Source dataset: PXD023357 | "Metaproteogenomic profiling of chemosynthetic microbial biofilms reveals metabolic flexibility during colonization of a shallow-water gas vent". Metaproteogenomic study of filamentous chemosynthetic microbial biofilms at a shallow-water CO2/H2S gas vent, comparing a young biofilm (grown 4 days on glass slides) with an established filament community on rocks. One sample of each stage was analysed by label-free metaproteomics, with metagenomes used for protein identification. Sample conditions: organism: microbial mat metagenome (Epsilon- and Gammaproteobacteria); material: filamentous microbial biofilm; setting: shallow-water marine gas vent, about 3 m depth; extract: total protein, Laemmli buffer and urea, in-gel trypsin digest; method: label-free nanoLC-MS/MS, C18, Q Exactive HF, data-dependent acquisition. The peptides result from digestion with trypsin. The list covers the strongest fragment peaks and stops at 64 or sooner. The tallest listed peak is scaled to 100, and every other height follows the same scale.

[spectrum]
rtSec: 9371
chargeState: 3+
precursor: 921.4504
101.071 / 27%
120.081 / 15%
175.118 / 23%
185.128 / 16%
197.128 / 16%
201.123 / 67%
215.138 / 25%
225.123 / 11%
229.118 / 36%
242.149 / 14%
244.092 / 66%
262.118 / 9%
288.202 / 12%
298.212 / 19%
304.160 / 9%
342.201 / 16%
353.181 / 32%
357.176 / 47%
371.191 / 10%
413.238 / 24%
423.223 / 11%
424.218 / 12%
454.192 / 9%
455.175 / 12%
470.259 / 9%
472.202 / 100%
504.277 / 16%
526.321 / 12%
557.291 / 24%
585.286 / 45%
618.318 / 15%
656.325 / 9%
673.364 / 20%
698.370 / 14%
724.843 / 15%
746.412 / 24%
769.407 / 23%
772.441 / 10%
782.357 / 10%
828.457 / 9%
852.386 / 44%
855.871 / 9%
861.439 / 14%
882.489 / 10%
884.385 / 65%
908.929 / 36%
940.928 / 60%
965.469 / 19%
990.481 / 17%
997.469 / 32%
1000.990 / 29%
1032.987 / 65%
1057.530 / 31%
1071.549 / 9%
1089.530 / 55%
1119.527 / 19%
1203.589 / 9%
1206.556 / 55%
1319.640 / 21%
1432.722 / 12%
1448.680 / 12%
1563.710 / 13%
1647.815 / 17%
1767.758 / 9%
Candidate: DLQDIIAILGM(ox)DELSEEDKNTVER
Estimated probability: 0.99
Modifications: oxidation on M11 | Chemical formula: C115H192N30O46S | Backbone bonds with an ion: 21 of 23 | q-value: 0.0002 | Measured neutral mass: 2761.329 Da
What each peak is:
imm. Q 101.071
y1 175.118
int. IA 185.128
a2 201.123
b2 229.118
int. LQ 242.149
int. QD 244.092
int. IIA 298.212
y2 304.160
int. DII 342.201
b3 357.176
int. DIIA 413.238
b4-H2O 454.192
b4-NH3 455.175
int. LQDI 470.259
b4 472.202
y4 504.277
a5 557.291
b5 585.286
y5 618.318
b6 698.370
y12²⁺ 724.843
y6 746.412
b7 769.407
y13²⁺ 782.357
y15-CH4SO²⁺ 852.386
y14²⁺ 855.871
y7 861.439
b8 882.489
y15²⁺ 884.385
y16-CH4SO²⁺ 908.929
y16²⁺ 940.928
y17-CH4SO²⁺ 965.469
y8 990.481
y17²⁺ 997.469
y18-CH4SO²⁺ 1000.990
y18²⁺ 1032.987
y19-CH4SO²⁺ 1057.530
y19²⁺ 1089.530
y9 1119.527
y21²⁺ 1203.589
y10 1206.556
y11 1319.640
y12 1448.680
y13 1563.710
y15 1767.758